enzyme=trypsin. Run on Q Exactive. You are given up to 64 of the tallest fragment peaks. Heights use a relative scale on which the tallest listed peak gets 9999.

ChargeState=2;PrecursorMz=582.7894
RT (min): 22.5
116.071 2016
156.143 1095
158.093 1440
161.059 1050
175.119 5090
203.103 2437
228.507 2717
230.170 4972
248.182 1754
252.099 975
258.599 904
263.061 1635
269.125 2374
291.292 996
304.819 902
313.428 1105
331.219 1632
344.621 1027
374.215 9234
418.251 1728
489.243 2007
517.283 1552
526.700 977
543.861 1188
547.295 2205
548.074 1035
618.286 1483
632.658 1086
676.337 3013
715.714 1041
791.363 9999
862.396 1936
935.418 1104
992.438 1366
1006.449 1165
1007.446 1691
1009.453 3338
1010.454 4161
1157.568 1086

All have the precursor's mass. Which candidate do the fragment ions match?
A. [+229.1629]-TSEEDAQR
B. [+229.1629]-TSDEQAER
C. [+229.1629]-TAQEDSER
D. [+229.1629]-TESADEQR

Choice A, [+229.1629]-TSEEDAQR. Match counts for b and y ions: 10 for A, 3 for B, 2 for C and 5 for D.

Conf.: 99%
Annotation:
158.093,y1-NH3
175.119,y1
230.170,intact tag
331.219,b1
374.215,y3
418.251,b2
489.243,y4
547.295,b3
618.286,y5
676.337,b4
791.363,b5
862.396,b6